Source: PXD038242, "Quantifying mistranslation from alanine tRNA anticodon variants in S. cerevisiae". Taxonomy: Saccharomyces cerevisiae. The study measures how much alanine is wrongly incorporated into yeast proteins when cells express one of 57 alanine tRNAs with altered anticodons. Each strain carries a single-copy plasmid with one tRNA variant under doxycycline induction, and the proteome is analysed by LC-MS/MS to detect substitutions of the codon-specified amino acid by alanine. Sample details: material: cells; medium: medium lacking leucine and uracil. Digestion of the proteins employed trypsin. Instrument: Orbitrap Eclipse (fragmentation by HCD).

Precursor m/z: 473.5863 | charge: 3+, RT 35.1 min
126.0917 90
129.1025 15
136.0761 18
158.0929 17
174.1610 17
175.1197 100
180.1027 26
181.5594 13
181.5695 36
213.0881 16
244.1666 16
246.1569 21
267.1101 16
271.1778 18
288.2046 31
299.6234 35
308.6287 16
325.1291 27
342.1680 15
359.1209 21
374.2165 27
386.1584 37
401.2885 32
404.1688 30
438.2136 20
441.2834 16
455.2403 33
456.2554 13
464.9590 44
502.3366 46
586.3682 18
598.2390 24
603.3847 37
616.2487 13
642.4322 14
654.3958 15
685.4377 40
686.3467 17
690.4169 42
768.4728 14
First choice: EHHPDLSTTILR (confident)
PTMs: none
Chemical formula: C61H99N19O20
Monoisotopic mass: 1417.7314 Da
Mass error: +4.0 ppm
Matched intensity: 47%
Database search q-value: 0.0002
From protein: Endoribonuclease YSH1 (YSH1, Q06224)
Protein's organism: Saccharomyces cerevisiae
Measured neutral mass: 1417.737 Da
Peak labels: y1-NH3 at 158.0929 | y1 at 175.1197 | int(PD) at 213.0881 | b2 at 267.1101 | y2-NH3 at 271.1778 | y2 at 288.2046 | b5-H2O++ at 299.6234 | b5++ at 308.6287 | b3-H2O at 386.1584 | y3 at 401.2885 | b3 at 404.1688 | y4 at 502.3366 | b5-H2O at 598.2390 | y5 at 603.3847 | b5 at 616.2487 | y6 at 690.4169